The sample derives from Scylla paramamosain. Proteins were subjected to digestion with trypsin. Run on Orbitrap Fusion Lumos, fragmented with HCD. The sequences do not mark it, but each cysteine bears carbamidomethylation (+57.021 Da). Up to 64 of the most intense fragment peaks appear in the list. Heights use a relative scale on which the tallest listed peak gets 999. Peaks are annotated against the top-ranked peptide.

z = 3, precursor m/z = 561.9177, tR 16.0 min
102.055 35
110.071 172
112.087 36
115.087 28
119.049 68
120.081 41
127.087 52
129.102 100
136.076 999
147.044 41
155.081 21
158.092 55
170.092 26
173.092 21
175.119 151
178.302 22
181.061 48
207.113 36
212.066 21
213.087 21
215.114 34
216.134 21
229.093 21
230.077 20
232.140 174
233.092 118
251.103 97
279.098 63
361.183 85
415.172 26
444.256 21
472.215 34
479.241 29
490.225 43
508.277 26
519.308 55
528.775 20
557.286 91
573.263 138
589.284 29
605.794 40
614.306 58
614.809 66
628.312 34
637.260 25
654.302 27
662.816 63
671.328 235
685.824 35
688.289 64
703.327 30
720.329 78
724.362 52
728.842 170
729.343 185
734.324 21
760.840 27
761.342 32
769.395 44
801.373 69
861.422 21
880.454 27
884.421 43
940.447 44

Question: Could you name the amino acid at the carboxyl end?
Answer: Residue: arginine (R).

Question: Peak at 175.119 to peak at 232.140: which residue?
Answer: Difference 57.021, in line with glycine (G) (residue mass 57.021).

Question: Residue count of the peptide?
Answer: 14 residues.

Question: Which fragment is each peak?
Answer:
E immonium	102.055
R-NH3 immonium	112.087
Y immonium	136.076
y1-NH3	158.092
y1	175.119
y2-NH3	215.114
internal NN	229.093
internal DN	230.077
y2	232.140
a2	251.103
b2	279.098
y3	361.183
y4-H2O	472.215
y4	490.225
y10-CH4SO++	557.286
y5-CH4SO	573.263
y10++	589.284
y5	637.260
y12-CH4SO++	671.328
y6-CH4SO	688.289
y12++	703.327
y13-CH4SO++	728.842
y13-CH4SO++ M+1	729.343
y13++	760.840
y13++ M+1	761.342
y7-CH4SO	801.373

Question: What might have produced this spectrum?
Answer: YDNNGVRLDM(ox)EEGR (secure)

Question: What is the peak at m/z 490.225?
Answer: At m/z 490.225: y4, corresponding to the last 4 residues (EEGR), charge 1+.

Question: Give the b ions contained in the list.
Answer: b2.

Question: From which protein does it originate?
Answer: Tyrosinase copper-binding domain-containing protein (O3P69_004988, A0AAW0UDF1), residues 496 to 509 (not unique: other genes encoding it, 1).